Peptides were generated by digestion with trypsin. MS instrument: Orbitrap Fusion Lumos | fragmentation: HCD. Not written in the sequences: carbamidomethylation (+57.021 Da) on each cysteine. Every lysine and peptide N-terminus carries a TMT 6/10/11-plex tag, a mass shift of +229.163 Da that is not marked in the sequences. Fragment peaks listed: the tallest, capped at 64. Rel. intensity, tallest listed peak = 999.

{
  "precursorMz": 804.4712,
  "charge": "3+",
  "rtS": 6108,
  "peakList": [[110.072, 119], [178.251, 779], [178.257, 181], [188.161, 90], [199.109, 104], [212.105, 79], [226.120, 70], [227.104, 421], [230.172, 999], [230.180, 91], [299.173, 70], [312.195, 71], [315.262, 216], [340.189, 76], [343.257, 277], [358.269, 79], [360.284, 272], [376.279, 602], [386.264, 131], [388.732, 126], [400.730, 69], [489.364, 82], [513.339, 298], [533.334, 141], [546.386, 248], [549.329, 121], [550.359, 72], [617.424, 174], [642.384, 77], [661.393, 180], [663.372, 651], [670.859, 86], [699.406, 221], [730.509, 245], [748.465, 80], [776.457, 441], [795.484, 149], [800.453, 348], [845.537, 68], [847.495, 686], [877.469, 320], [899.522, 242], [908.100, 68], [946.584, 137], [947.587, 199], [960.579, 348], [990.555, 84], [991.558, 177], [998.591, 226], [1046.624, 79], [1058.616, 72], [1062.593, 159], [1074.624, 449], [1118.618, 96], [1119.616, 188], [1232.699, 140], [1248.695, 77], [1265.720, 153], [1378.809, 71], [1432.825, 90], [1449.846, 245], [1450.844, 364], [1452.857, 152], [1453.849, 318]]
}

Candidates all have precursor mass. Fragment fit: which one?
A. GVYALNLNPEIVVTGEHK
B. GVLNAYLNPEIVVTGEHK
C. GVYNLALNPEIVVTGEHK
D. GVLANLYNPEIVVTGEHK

Candidate C.

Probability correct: 99%
Fragment ions: y1 (376.279), y2 (513.339), y3 (642.384), y4 (699.406), y5 (800.453), y5(2+) (400.730), y6 (899.522), y7 (998.591), b2 (386.264), b3 (549.329), b4 (663.372), b5 (776.457), b6 (847.495), b7 (960.579), b8 (1074.624), a2 (358.269), a5 (748.465), a8 (1046.624), internal NLA (299.173), internal PEI (340.189), H immonium (110.072), intact tag (230.172)